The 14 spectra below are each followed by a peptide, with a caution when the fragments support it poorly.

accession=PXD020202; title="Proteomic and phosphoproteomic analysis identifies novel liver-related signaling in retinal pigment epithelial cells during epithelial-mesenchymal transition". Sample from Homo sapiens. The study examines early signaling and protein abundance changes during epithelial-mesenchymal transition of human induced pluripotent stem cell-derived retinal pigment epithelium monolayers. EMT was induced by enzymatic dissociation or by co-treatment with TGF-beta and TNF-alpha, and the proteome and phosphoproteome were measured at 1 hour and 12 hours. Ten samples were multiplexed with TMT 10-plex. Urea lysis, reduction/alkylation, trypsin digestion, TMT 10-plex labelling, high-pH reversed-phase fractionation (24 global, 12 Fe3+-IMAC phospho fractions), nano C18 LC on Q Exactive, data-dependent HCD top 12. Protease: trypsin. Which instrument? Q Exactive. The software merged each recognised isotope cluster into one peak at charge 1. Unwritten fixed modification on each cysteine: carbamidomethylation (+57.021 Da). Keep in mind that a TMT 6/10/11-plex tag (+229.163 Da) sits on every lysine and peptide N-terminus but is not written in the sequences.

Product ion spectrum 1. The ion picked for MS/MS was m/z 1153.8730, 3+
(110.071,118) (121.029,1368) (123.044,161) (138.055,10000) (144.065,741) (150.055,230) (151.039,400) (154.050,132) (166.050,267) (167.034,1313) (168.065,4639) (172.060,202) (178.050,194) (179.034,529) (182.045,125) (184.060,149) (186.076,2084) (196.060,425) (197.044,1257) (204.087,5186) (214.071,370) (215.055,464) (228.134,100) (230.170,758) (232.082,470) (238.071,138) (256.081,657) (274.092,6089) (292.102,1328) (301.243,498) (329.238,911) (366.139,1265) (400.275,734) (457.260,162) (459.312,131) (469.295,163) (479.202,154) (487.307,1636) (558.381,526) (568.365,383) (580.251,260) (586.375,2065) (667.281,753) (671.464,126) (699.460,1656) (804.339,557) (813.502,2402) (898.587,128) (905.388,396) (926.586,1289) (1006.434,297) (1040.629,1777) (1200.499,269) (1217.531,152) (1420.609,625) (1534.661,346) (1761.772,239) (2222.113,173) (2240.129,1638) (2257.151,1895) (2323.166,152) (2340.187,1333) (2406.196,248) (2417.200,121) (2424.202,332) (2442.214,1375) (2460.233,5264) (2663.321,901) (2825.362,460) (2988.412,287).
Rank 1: VASVININPNTTHSTGSCR with an N-glycan of about 1200 Da, composition not settled, taking the precursor as the M+2 isotope peak (prob. 0.90)
Annotated peaks: 138.055 = HexNAc fragment; 2460.233 = Y1; 204.087 = HexNAc; 168.065 = HexNAc-2H2O; 813.502 = b6; 186.076 = HexNAc-H2O; 586.375 = b4; 2257.151 = Y0; 1040.629 = b8; 699.460 = b5; 487.307 = b3; 926.586 = b7; 366.139 = HexHexNAc; 329.238 = b1; 2663.321 = Y2; 230.170 = tag ion; 667.281 = y6; 144.065 = HexNAc fragment; 400.275 = b2; 804.339 = y7; 558.381 = a4; 301.243 = a1; 2825.362 = Y3; 905.388 = y8; 568.365 = b4-H2O; 1006.434 = y9; 1200.499 = y11-NH3; 580.251 = y5; 469.295 = b3-H2O; 479.202 = y4; 1217.531 = y11; 459.312 = a3; 898.587 = a7; 671.464 = a5; 110.071 = imm H; 228.134 = int(IN)

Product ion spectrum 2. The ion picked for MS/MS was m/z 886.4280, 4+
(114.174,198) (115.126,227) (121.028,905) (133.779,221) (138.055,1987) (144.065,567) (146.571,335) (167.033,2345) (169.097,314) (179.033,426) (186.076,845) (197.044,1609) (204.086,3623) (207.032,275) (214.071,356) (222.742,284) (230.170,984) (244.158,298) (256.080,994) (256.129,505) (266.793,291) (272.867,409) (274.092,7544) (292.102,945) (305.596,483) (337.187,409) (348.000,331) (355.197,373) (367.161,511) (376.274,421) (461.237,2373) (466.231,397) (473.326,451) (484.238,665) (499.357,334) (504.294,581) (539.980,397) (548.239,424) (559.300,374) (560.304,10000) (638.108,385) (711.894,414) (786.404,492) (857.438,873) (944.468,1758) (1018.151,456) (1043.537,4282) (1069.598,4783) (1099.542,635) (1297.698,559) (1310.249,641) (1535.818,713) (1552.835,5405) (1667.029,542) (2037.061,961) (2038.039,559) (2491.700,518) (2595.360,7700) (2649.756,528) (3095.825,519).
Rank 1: no reliable match

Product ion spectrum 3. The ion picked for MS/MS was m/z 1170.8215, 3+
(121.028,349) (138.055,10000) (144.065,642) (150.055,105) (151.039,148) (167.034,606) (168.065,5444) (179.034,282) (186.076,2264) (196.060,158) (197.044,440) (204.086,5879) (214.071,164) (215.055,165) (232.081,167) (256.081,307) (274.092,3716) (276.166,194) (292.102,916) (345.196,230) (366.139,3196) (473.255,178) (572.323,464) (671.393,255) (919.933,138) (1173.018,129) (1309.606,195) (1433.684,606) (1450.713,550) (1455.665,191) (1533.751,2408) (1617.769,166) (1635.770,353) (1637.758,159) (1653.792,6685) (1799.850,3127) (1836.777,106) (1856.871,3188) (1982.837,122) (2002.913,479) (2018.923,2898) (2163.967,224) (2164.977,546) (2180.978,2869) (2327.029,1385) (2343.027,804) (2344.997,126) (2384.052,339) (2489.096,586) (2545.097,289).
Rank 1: DAGVVCTN[Glycan:HexNAc4Hex5Fuc1NeuAc1]ETR (prob. 0.90)
Modifications: an N-glycan of composition HexNAc4Hex5Fuc1NeuAc1 on N8 | Theoretical neutral mass: 3509.4434 Da | Cleavages seen: 5 of 10 | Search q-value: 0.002 | From protein: Galectin-3-binding protein (LGALS3BP, Q08380) | Position in protein: 118-128 | Organism: Homo sapiens | Residues the ladder does not order: A2-G3, C6-E9, T10-R11
Annotated peaks: 138.055 = HexNAc fragment; 1653.792 = Y1; 204.086 = HexNAc; 168.065 = HexNAc-2H2O; 274.092 = NeuAc-H2O; 366.139 = HexHexNAc; 1856.871 = Y2; 1799.850 = Y1+Fuc; 2018.923 = Y3; 2180.978 = Y4; 186.076 = HexNAc-H2O; 292.102 = NeuAc; 2343.027 = Y5; 144.065 = HexNAc fragment; 1450.713 = Y0; 2002.913 = Y2+Fuc; 572.323 = b4; 671.393 = b5; 345.196 = b1; 276.166 = y2; 473.255 = b3

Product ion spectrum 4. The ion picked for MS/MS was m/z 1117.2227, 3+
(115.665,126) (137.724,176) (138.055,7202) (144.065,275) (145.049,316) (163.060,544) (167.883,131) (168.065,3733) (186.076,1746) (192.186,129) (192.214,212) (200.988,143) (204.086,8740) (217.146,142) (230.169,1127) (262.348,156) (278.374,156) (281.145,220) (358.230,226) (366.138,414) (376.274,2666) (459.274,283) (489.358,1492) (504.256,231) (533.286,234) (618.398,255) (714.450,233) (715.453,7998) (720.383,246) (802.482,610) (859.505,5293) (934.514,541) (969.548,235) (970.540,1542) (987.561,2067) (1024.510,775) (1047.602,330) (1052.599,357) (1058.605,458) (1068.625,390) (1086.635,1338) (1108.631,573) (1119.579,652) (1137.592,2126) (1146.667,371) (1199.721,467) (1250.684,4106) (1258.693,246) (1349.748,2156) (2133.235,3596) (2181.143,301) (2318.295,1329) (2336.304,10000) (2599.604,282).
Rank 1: TQN[Glycan:HexNAc2Hex5]FTLLVQGSPELK (prob. 0.90)
Modifications: an N-glycan of composition HexNAc2Hex5 on N3 | Theoretical neutral mass: 3348.6476 Da | Cleavages seen: 11 of 14 | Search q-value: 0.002 | From protein: Basal cell adhesion molecule (BCAM, P50895) | Position in protein: 437-451 | Organism: Homo sapiens | Residues the ladder does not order: T1-Q2, N3-F4, T5-L6
Annotated peaks: 2336.304 = Y1; 204.086 = HexNAc; 715.453 = y4; 138.055 = HexNAc fragment; 859.505 = y6; 168.065 = HexNAc-2H2O; 2133.235 = Y0; 376.274 = y1; 987.561 = y7; 186.076 = HexNAc-H2O; 970.540 = y7-NH3; 489.358 = y2; 1086.635 = y8; 230.169 = tag ion; 802.482 = y5; 934.514 = b6; 1199.721 = y9; 366.138 = HexHexNAc; 1068.625 = y8-H2O; 1146.667 = b8; 1047.602 = b7; 459.274 = b2; 144.065 = HexNAc fragment; 618.398 = y3; 720.383 = b4; 969.548 = y7-H2O; 358.230 = y4²⁺

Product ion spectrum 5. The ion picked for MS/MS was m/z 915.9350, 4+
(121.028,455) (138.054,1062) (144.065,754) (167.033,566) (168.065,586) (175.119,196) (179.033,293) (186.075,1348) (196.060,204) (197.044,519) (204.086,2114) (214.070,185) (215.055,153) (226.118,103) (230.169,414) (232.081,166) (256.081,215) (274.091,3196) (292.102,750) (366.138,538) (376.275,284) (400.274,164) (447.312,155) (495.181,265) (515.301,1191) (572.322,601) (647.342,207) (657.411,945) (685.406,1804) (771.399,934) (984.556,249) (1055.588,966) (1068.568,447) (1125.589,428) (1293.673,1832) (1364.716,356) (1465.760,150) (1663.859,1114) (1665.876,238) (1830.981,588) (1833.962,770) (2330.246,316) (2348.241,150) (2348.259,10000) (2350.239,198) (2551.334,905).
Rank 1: GLDGLPTTAPAGPSLPIQEER and O-linked sugar of composition HexNAc2Hex2NeuAc2 (+1312.455 Da), position not fixed by the fragments (prob. 0.90)
Annotated peaks: 2348.259 = Y0; 274.091 = NeuAc-H2O; 204.086 = HexNAc; 1293.673 = y12; 685.406 = b5; 186.075 = HexNAc-H2O; 515.301 = b3; 1663.859 = y16; 138.054 = HexNAc fragment; 1055.588 = b9; 657.411 = a5; 771.399 = y6; 2551.334 = Y1; 1833.962 = y18; 144.065 = HexNAc fragment; 292.102 = NeuAc; 572.322 = b4; 168.065 = HexNAc-2H2O; 366.138 = HexHexNAc; 1068.568 = y9; 1125.589 = y10; 230.169 = tag ion; 1364.716 = y13; 984.556 = b8; 647.342 = y12²⁺; 175.119 = y1; 400.274 = b2; 1465.760 = y14; 226.118 = int(PAG)

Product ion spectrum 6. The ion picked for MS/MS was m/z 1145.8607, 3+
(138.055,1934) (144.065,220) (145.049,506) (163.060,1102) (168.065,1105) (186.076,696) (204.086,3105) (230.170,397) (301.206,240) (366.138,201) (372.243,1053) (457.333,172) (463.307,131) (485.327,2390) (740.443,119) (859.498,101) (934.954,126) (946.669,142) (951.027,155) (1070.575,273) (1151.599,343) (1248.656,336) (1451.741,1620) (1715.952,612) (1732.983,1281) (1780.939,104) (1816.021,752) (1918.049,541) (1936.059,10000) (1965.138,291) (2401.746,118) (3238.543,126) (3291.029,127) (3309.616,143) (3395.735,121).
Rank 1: AAIPSALDTN[Glycan:HexNAc2Hex8]SSK (prob. 0.90)
Modifications: an N-glycan of composition HexNAc2Hex8 on N10 | Theoretical neutral mass: 3434.5586 Da | Cleavages seen: 6 of 12 | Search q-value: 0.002 | From protein: Galectin-3-binding protein (LGALS3BP, Q08380) | Position in protein: 542-554 | Organism: Homo sapiens | Residues the ladder does not order: S5-A6, L7-S11, S12-K13
Annotated peaks: 1936.059 = Y1; 204.086 = HexNAc; 485.327 = b3; 138.055 = HexNAc fragment; 1732.983 = Y0; 168.065 = HexNAc-2H2O; 372.243 = b2; 186.076 = HexNAc-H2O; 230.170 = tag ion; 1151.599 = y9; 1248.656 = y10; 301.206 = b1; 144.065 = HexNAc fragment; 366.138 = HexHexNAc; 457.333 = a3; 463.307 = y2; 740.443 = b6

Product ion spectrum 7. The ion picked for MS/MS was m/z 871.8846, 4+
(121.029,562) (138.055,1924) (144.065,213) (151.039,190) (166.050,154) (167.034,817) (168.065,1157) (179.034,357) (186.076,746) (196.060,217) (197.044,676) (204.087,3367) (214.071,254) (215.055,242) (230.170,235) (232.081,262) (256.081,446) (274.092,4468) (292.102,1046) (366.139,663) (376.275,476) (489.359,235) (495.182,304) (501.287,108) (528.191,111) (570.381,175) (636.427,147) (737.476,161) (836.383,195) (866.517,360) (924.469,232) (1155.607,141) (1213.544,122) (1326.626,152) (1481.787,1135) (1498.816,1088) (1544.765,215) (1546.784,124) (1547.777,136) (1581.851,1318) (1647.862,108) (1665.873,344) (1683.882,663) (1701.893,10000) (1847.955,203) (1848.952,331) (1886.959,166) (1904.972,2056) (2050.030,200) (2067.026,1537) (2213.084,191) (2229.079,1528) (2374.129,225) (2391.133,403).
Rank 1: N[Glycan:HexNAc3Hex4Fuc1NeuAc2]SSDETFLK (prob. 0.90)
Modifications: an N-glycan of composition HexNAc3Hex4Fuc1NeuAc2 on N1 | Theoretical neutral mass: 3483.5062 Da | Cleavages seen: 6 of 8 | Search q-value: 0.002 | From protein: Transmembrane glycoprotein NMB (GPNMB, Q14956) | Position in protein: 249-257 | Organism: Homo sapiens | Residues the ladder does not order: S2-D4
Annotated peaks: 1701.893 = Y1; 274.092 = NeuAc-H2O; 204.087 = HexNAc; 1904.972 = Y2; 138.055 = HexNAc fragment; 2067.026 = Y3; 2229.079 = Y4; 168.065 = HexNAc-2H2O; 1498.816 = Y0; 292.102 = NeuAc; 186.076 = HexNAc-H2O; 366.139 = HexHexNAc; 376.275 = y1; 2391.133 = Y5; 866.517 = y5; 1848.952 = Y1+Fuc iso1; 230.170 = tag ion; 489.359 = y2; 144.065 = HexNAc fragment; 1847.955 = Y1+Fuc; 737.476 = y4; 636.427 = y3; 1155.607 = y8; 528.191 = Hex2HexNAc

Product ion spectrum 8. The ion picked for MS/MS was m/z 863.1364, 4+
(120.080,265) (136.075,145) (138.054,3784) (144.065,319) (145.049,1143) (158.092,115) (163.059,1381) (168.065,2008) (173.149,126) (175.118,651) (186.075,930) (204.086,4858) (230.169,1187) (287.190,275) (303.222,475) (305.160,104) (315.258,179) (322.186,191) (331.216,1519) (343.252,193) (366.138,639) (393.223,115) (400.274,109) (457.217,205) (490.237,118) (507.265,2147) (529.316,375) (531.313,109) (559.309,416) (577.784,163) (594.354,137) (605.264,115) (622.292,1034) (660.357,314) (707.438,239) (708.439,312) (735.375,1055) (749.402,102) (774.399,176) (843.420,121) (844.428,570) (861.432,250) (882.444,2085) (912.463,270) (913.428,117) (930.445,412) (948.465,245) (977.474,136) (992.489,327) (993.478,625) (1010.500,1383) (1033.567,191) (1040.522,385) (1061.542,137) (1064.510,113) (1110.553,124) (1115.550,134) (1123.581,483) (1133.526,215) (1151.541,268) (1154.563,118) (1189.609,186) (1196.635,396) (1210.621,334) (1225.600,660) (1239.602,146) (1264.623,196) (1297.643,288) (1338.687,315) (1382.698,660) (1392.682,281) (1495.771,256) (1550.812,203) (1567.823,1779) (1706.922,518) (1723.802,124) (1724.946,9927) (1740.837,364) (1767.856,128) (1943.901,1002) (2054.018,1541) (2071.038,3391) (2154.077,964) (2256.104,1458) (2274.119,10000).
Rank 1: TPMTN[Glycan:HexNAc2Hex6]SSIQFLDNAFR (prob. 0.90)
Modifications: an N-glycan of composition HexNAc2Hex6 on N5 | Theoretical neutral mass: 3448.5164 Da | Cleavages seen: 14 of 15 | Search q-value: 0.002 | From protein: N-acetylglucosamine-6-sulfatase (GNS, P15586) | Position in protein: 275-290 | Organism: Homo sapiens | Residues the ladder does not order: P2-M3
Annotated peaks: 2274.119 = Y1; 204.086 = HexNAc; 138.054 = HexNAc fragment; 2071.038 = Y0; 507.265 = y4; 882.444 = y7; 168.065 = HexNAc-2H2O; 331.216 = b1; 1010.500 = y8; 230.169 = tag ion; 735.375 = y6; 622.292 = y5; 186.075 = HexNAc-H2O; 175.118 = y1; 366.138 = HexHexNAc; 993.478 = y8-NH3; 1123.581 = y9; 303.222 = a1; 559.309 = b3; 930.445 = b7-H2O; 1740.837 = y15; 1210.621 = y10; 992.489 = y8-H2O; 144.065 = HexNAc fragment; 660.357 = b4; 1297.643 = y11; 120.080 = imm F; 861.432 = b6; 948.465 = b7; 322.186 = y2; 1189.609 = b9; 774.399 = b5; 1061.542 = b8; 1723.802 = y15-NH3; 843.420 = b6-H2O; 490.237 = y4-NH3; 393.223 = y3; 158.092 = y1-NH3; 605.264 = y5-NH3; 400.274 = a2; 531.313 = a3; 305.160 = y2-NH3

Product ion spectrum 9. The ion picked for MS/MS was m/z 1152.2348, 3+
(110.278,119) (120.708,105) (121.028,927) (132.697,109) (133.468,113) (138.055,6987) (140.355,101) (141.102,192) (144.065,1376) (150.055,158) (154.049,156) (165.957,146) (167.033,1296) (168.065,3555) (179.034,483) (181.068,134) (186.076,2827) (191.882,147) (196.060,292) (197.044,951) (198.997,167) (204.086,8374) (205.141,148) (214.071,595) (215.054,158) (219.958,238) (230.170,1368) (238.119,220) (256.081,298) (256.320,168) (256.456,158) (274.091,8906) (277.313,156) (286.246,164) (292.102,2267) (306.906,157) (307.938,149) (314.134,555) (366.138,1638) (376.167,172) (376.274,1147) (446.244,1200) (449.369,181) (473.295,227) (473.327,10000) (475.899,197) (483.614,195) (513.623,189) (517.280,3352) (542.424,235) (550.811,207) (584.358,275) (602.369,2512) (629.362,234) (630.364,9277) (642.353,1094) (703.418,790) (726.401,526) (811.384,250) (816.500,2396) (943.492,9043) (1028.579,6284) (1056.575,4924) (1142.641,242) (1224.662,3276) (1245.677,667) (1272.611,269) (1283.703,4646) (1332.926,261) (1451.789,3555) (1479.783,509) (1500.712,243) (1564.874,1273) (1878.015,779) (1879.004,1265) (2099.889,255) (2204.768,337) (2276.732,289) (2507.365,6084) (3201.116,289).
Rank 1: SEALPTDLPAPSAPDLTEPK, carrying O-linked sugar of composition HexNAc1Hex1NeuAc2 (+947.323 Da) at an undetermined site (prob. 0.90)
Annotated peaks: 473.327 = y2; 630.364 = b4; 943.492 = b7; 274.091 = NeuAc-H2O; 204.086 = HexNAc; 138.055 = HexNAc fragment; 1028.579 = y7; 2507.365 = Y0; 1056.575 = b8; 1283.703 = y10; 168.065 = HexNAc-2H2O; 1451.789 = y12; 517.280 = b3; 1224.662 = b10; 186.076 = HexNAc-H2O; 602.369 = y3; 816.500 = y5; 292.102 = NeuAc; 366.138 = HexHexNAc; 144.065 = HexNAc fragment; 230.170 = tag ion; 1564.874 = y13; 1879.004 = y16 iso1; 446.244 = b2; 376.274 = y1; 642.353 = y10²⁺; 703.418 = y4; 1878.015 = y16; 314.134 = int(PTD); 726.401 = y12²⁺; 1479.783 = b13; 584.358 = y3-H2O

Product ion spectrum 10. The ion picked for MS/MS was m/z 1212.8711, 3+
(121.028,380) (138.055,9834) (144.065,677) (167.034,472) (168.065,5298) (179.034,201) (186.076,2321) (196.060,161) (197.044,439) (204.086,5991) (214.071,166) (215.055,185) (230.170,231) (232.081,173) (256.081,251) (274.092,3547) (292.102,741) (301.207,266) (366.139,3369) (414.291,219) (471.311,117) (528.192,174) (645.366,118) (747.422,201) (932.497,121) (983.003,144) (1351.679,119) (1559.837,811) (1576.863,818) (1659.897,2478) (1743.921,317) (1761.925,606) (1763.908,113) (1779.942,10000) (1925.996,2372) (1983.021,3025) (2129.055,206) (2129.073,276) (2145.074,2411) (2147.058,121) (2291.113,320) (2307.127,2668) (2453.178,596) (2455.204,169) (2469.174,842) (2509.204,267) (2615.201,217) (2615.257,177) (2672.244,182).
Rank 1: ALGFEN[Glycan:HexNAc4Hex5Fuc1NeuAc1]ATQALGR (prob. 0.90)
Modifications: an N-glycan of composition HexNAc4Hex5Fuc1NeuAc1 on N6 | Theoretical neutral mass: 3635.5921 Da | Cleavages seen: 5 of 12 | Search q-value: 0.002 | From protein: Galectin-3-binding protein (LGALS3BP, Q08380) | Position in protein: 64-76 | Organism: Homo sapiens | Residues the ladder does not order: F4-E5, N6-A7, T8-R13
Annotated peaks: 1779.942 = Y1; 138.055 = HexNAc fragment; 204.086 = HexNAc; 168.065 = HexNAc-2H2O; 274.092 = NeuAc-H2O; 366.139 = HexHexNAc; 1983.021 = Y2; 2307.127 = Y4; 2145.074 = Y3; 1925.996 = Y1+Fuc; 186.076 = HexNAc-H2O; 2469.174 = Y5; 1576.863 = Y0; 292.102 = NeuAc; 144.065 = HexNAc fragment; 2129.073 = Y2+Fuc; 301.207 = b1; 230.170 = tag ion; 414.291 = b2; 747.422 = b5; 528.192 = Hex2HexNAc; 932.497 = b7; 645.366 = y6; 471.311 = b3

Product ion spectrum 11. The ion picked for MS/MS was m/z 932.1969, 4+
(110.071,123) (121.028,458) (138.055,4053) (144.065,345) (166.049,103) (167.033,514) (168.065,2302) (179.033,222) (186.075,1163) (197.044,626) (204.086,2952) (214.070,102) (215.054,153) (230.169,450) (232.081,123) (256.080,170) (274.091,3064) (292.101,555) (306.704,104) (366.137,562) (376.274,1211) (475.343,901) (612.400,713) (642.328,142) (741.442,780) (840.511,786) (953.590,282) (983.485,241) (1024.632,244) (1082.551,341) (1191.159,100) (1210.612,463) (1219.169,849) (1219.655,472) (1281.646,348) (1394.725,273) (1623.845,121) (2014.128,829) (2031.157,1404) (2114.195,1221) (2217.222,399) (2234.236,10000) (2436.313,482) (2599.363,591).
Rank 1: TNSTFVQALVEHVK with an N-glycan of about 1695 Da, composition not settled (prob. 0.90)
Annotated peaks: 2234.236 = Y1; 138.055 = HexNAc fragment; 274.091 = NeuAc-H2O; 204.086 = HexNAc; 168.065 = HexNAc-2H2O; 2031.157 = Y0; 376.274 = y1; 186.075 = HexNAc-H2O; 475.343 = y2; 1219.169 = Y2²⁺; 840.511 = y5; 741.442 = y4; 612.400 = y3; 2599.363 = Y3; 366.137 = HexHexNAc; 292.101 = NeuAc; 230.169 = tag ion; 144.065 = HexNAc fragment; 953.590 = y6; 1024.632 = y7; 110.071 = imm H; 306.704 = y3²⁺

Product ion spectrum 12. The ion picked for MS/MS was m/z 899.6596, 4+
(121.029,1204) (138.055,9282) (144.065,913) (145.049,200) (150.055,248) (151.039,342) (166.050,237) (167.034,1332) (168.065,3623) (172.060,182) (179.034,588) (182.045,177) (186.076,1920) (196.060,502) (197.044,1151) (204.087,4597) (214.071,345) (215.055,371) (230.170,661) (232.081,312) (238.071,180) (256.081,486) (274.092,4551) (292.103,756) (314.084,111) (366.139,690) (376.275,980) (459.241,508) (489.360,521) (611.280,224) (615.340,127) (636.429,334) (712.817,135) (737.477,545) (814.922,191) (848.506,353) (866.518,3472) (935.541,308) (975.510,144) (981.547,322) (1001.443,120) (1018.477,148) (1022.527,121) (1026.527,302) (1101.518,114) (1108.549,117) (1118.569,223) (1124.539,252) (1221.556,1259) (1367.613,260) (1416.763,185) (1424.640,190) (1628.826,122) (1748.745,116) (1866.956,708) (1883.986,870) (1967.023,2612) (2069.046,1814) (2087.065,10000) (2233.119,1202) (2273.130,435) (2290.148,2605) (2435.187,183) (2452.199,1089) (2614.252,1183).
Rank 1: NDRNSSDETFLK, glycosylated (about 1712 Da of glycan, composition uncertain) (prob. 0.90)
Annotated peaks: 2087.065 = Y1; 138.055 = HexNAc fragment; 204.087 = HexNAc; 168.065 = HexNAc-2H2O; 866.518 = y5; 2290.148 = Y2; 186.076 = HexNAc-H2O; 2233.119 = Y1+Fuc; 2614.252 = Y4; 2452.199 = Y3; 376.275 = y1; 144.065 = HexNAc fragment; 1883.986 = Y0; 366.139 = HexHexNAc; 230.170 = tag ion; 737.477 = y4; 489.360 = y2; 459.241 = b2; 848.506 = y5-H2O; 636.429 = y3; 981.547 = y6; 1018.477 = b7; 615.340 = b3; 1001.443 = b7-NH3

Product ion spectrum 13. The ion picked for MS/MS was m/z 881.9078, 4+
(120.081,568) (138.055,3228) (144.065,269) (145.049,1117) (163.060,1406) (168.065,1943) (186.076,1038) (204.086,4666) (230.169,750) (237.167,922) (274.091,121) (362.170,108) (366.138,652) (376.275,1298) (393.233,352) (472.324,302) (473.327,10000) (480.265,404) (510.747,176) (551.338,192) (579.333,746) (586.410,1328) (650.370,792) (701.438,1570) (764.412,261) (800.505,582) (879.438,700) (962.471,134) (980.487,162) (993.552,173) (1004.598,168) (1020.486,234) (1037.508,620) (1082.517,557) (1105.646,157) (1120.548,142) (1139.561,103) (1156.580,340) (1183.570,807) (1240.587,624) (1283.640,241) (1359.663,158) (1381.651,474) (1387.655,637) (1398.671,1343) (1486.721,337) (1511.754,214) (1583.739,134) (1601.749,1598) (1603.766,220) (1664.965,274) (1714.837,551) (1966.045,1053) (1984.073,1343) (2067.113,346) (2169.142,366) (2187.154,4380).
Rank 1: YSVAN[Glycan:HexNAc2Hex7]DTGFVDIPK (prob. 0.90)
Modifications: an N-glycan of composition HexNAc2Hex7 on N5 | Theoretical neutral mass: 3523.6004 Da | Cleavages seen: 13 of 13 | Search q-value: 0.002 | From protein: Procathepsin L (CTSL, P07711) | Position in protein: 217-230 | Organism: Homo sapiens | Residues the ladder does not order: none
Annotated peaks: 473.327 = y2; 204.086 = HexNAc; 2187.154 = Y1; 138.055 = HexNAc fragment; 168.065 = HexNAc-2H2O; 701.438 = y4; 1398.671 = b11; 1984.073 = Y0; 586.410 = y3; 376.275 = y1; 186.076 = HexNAc-H2O; 237.167 = y2²⁺; 650.370 = b4; 230.169 = tag ion; 579.333 = b3; 879.438 = b6; 366.138 = HexHexNAc; 1037.508 = b8; 800.505 = y5; 120.081 = imm F; 1381.651 = b11-NH3; 480.265 = b2; 393.233 = b1; 144.065 = HexNAc fragment; 764.412 = b5; 1283.640 = b10; 1020.486 = b8-NH3; 1511.754 = b12; 551.338 = a3; 1004.598 = y7; 980.487 = b7; 1105.646 = y8; 962.471 = b7-H2O; 362.170 = int(FVD)

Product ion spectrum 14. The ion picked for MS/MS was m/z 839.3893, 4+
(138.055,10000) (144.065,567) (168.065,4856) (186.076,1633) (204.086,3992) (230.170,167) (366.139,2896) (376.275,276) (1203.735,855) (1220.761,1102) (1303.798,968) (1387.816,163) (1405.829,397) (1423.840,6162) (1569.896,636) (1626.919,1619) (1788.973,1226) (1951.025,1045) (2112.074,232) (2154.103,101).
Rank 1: no peptide assigned